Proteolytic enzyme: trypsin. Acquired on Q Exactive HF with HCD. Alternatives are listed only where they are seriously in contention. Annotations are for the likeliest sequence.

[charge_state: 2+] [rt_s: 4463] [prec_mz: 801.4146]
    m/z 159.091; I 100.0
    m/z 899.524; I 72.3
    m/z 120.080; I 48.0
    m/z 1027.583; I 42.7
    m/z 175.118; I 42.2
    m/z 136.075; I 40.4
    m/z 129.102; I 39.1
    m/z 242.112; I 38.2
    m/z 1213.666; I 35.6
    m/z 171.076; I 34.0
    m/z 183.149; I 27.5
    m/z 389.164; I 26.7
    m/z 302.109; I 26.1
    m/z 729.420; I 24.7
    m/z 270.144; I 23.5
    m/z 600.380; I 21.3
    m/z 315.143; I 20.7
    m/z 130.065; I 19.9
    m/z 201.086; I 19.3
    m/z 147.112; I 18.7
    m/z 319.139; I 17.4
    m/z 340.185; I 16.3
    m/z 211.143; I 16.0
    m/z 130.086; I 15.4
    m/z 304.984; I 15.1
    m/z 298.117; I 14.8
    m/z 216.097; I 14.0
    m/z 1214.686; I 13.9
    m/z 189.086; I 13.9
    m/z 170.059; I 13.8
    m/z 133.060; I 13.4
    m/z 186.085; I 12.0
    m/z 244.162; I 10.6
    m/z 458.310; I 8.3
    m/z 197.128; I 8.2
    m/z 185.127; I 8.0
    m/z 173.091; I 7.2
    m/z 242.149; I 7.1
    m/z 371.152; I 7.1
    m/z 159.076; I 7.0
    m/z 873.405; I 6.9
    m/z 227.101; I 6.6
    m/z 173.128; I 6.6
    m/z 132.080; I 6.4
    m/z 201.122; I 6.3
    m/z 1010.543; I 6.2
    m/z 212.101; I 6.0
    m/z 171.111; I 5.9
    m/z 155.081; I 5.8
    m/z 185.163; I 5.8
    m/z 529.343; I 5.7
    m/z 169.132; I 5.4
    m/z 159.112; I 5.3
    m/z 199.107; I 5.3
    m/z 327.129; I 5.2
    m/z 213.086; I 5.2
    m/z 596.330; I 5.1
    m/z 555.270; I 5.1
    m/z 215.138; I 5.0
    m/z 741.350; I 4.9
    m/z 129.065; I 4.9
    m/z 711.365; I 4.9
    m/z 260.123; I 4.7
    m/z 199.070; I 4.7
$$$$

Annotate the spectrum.
175.118 -> y1 +R | 458.310 -> y4 +ALV | 529.343 -> y5 +A | 600.380 -> y6 +A | 729.420 -> y7 +E | 899.524 -> y9 +VA | 1027.583 -> y10 +Q | 1213.666 -> y11 +W | 189.086 -> b2 +ST | 260.123 -> b3 +A | 389.164 -> b4 +E | 873.405 -> b8 | 171.076 -> b2-H2O | 242.112 -> b3-H2O | 371.152 -> b4-H2O | 155.081 -> int(TA-H2O) | 171.111 -> int(VA) | 173.091 -> int(TA) | 185.127 -> int(AL) | 201.086 -> int(AE) | 315.143 -> int(WQ) | 159.091 -> immonium W

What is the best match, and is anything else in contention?
STAEWQVAEAAALVR
Probability: 99%
Also possible: none

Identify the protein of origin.
Putative GTP-binding protein 6 (Gtpbp6, Q3U6U5), residues 104 to 118.

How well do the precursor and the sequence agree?
By calculation the m/z is 801.4177, which means an error of -3.9 ppm.

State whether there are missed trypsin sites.
Missed cleavages: none.

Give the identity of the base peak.
Identity of m/z 159.091: immonium W - the immonium ion of tryptophan.